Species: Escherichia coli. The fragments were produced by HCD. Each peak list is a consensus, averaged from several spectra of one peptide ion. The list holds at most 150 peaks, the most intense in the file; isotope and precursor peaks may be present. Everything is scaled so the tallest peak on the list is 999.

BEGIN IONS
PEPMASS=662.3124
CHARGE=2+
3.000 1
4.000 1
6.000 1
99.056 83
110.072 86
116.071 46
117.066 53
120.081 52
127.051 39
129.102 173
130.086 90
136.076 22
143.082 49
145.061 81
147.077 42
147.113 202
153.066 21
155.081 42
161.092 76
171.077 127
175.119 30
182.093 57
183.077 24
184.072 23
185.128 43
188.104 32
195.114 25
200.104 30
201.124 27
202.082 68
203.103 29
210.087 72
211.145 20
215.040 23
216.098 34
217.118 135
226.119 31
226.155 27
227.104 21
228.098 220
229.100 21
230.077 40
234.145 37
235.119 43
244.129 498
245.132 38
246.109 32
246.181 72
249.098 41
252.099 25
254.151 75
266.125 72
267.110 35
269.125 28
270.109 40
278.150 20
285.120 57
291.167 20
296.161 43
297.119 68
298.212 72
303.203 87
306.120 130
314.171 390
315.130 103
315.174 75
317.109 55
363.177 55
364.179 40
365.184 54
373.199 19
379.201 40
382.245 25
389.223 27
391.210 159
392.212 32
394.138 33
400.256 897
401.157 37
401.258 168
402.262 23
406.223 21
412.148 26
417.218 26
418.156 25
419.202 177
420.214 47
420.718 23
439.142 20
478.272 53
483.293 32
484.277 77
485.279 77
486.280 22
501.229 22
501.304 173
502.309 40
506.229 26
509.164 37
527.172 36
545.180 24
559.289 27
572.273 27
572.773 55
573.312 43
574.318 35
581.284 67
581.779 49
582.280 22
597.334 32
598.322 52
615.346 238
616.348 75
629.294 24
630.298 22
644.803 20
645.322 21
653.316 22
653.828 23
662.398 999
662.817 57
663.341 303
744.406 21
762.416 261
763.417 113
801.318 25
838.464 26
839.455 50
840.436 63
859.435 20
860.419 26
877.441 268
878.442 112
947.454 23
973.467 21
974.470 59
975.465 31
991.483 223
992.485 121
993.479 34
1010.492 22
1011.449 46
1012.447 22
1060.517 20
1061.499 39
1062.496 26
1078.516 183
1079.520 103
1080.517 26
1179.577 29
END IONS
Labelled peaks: 147.113 is y1 +K, 246.181 is y2 +V, 303.203 is y3 +G, 400.256 is y4 +P, 501.304 is y5 +T, 615.346 is y6 +N, 762.416 is y7 +F, 877.441 is y8 +D, 991.483 is y9 +N, 1078.516 is y10 +S, 145.061 is b2 +GS, 246.109 is b3 +T, 129.102 is y1-18, 130.086 is y1-17, 382.245 is y4-18, 483.293 is y5-18, 484.277 is y5-17, 597.334 is y6-18, 598.322 is y6-17, 744.406 is y7-18, 373.199 is y7-17(2+), 859.435 is y8-18, 860.419 is y8-17, 973.467 is y9-18, 1061.499 is y10-17, 581.284 is y11-18(2+), 127.051 is b2-18, 228.098 is b3-18, 315.130 is b4-18, 545.180 is b6-17, 117.066 is a2, 155.081 is internal-PG, 184.072 is internal-SN-18, 188.104 is internal-NT-28, 202.082 is internal-SN, 216.098 is internal-NT, 230.077 is internal-ND, 254.151 is internal-PGV, 317.109 is internal-SND, 418.156 is internal-TSND, 120.081 is F immonium, 229.100 is b3-18 isotope, 401.258 is y4 isotope, 402.262 is y4 2nd isotope, 502.309 is y5 isotope, 581.779 is y11-18(2+) isotope, 582.280 is y11-18(2+) 2nd isotope, 616.348 is y6 isotope, 763.417 is y7 isotope, 878.442 is y8 isotope, 992.485 is y9 isotope, 993.479 is y9 2nd isotope, 1062.496 is y10-17 isotope, 1079.520 is y10 isotope, 1080.517 is y10 2nd isotope
Leading candidate: GSTSNDFNTPGVK 99%
Calculated monoisotopic mass: 1322.6103 Da | Share of listed intensity explained: 46% | Cleavages seen: 11 of 12 | Organism: Escherichia coli | Order not shown by the fragments: G1-S2